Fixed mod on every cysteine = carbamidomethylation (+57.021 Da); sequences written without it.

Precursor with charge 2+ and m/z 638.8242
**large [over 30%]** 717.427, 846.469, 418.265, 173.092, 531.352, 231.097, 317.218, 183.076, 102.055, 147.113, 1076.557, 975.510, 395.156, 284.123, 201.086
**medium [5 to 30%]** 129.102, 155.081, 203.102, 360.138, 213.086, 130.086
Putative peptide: EATEEWLTGLK
Confidence: almost certain, 99%
Modifications: none
Molecular formula: C57H89N13O20
Monoisotopic mass: 1275.6347 Da
Precursor error: -0.7 ppm
Matched intensity: 94%
Backbone bonds with an ion: 8 of 10
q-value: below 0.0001
Protein match: Iron ABC transporter, periplasmic iron-binding protein (PP_4881, Q88DE5)
Position in protein: 186-196
Order not fixed by the main ion series: E1-A2, G9-L10
Peak identities:
  102.06 a1
  129.10 y1-H2O
  130.09 y1-NH3
  147.11 y1
  173.09 a2
  183.08 b2-H2O
  201.09 b2
  203.10 int(TE-CO)
  213.09 int(TE-H2O)
  231.10 int(TE)
  284.12 b3-H2O
  317.22 y3
  360.14 int(TEE)
  418.27 y4
  531.35 y5
  717.43 y6
  846.47 y7
  975.51 y8
  1076.56 y9

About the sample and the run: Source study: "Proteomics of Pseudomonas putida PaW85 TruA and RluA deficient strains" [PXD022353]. Organism(s): Pseudomonas putida KT2440. Experimental condition: strain: PaW85 (KT2440 isogenic); material: whole cells; genotype: wild type; medium: M9 glucose + casamino acids; time: mid-log phase. The protein sample was treated with trypsin for digestion. These spectra were measured on LTQ Orbitrap XL.